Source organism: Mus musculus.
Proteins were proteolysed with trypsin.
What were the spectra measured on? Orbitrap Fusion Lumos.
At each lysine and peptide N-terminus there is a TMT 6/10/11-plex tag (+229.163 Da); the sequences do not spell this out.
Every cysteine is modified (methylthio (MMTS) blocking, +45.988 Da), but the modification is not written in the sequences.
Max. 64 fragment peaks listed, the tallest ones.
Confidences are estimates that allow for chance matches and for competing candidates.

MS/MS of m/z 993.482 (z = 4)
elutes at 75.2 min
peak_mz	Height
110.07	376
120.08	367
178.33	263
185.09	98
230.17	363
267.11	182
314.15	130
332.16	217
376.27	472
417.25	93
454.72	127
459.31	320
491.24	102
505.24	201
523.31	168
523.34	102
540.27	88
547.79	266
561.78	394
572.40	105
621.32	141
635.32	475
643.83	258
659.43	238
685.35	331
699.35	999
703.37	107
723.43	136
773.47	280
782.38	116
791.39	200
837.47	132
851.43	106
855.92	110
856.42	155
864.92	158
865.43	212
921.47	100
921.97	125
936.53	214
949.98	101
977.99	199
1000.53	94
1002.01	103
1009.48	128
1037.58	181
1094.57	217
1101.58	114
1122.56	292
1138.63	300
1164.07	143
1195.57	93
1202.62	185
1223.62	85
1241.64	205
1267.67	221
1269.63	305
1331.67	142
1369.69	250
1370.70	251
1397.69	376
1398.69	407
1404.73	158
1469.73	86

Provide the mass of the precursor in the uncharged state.
Using (m/z − 1.00728) × 4, the mass is 3969.899 Da.

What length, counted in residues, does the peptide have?
The peptide is 30 residues long.

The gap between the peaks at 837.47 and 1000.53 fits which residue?
Measured gap 163.06 versus residue mass 163.06: a match to tyrosine (Y).

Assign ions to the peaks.
  376.27 y1
  523.31 y2
  723.43 y4
  837.47 y5
  1000.53 y6
  1101.58 y7
  1202.62 y8
  1331.67 y9
  454.72 b5++
  1009.48 b6
  505.24 b6++
  1122.56 b7
  561.78 b7++
  1269.63 b8
  635.32 b8++
  1397.69 b9
  699.35 b9++
  791.39 b11++
  864.92 b12++
  921.47 b13++
  949.98 b14++
  1195.57 b19++
  459.31 y2-CH4SO
  572.40 y3-CH4SO
  659.43 y4-CH4SO
  773.47 y5-CH4SO
  936.53 y6-CH4SO
  1037.58 y7-CH4SO
  1138.63 y8-CH4SO
  1267.67 y9-CH4SO
  1404.73 y10-CH4SO
  782.38 b11-H2O++
  855.92 b12-H2O++
  856.42 b12-NH3++
  1094.57 a7
  1241.64 a8
  1369.69 a9
  185.09 int(PS)
  267.11 int(HE)
  314.15 int(PSF-H2O)
  332.16 int(PSF)
  110.07 imm H
  120.08 imm F
  230.17 whole tag
  865.43 b12++ isotope
  921.97 b13++ isotope
  1370.70 a9 isotope
  1398.69 b9 isotope

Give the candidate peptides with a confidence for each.
FRCPETLFQPSFIGM(ox)ESAGIHETTYNSIM(ox)K
Assignment confidence: 99%
Competing matches: nothing close

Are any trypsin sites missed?
The peptide has 1, after R2.

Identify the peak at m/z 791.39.
The peak at m/z 791.39 comes from b11++, that is, the first 11 residues (FRCPETLFQPS), charge 2+.

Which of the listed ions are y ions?
y1, y2, y4, y5, y6, y7, y8 and y9.

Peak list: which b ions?
b5, b6, b7, b8, b9, b11, b12, b13, b14 and b19.